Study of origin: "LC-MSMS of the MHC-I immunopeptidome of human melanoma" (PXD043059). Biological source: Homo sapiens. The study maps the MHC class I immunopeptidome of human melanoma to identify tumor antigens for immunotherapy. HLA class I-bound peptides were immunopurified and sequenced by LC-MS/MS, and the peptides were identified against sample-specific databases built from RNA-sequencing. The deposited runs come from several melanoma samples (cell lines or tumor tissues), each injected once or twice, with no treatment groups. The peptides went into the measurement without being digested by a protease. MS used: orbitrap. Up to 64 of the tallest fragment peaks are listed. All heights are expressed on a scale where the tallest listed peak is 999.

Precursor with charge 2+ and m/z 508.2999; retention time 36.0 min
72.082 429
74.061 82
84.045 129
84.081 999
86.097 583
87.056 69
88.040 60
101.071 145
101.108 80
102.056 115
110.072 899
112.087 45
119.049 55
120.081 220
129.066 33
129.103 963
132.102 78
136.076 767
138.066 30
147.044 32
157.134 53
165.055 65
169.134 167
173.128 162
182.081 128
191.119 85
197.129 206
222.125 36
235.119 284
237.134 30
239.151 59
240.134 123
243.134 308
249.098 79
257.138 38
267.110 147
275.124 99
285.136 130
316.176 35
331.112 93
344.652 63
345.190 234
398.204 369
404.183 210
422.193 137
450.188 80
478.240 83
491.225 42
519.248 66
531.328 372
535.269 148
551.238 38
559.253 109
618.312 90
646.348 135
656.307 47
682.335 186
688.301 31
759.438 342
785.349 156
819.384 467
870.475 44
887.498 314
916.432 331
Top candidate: KQIDTRAAL
Match probability: 98%
Modified residues: none
Chemical formula: C43H78N14O14
Monoisotopic mass: 1014.5822 Da
Matched intensity: 29%
Protein: EH domain-binding protein 1 (EHBP1, Q8NDI1)
Residues the ladder does not order: T5-A8
Annotation: 74.061 -> immonium T, 84.045 -> immonium Q-NH3, 84.081 -> immonium K-NH3, 86.097 -> immonium L/I, 88.040 -> immonium D, 101.071 -> immonium Q, 101.108 -> a1, 112.087 -> immonium R-NH3, 132.102 -> y1, 239.151 -> b2-H2O, 240.134 -> b2-NH3, 531.328 -> y5, 646.348 -> y6, 759.438 -> y7, 870.475 -> y8-NH3, 887.498 -> y8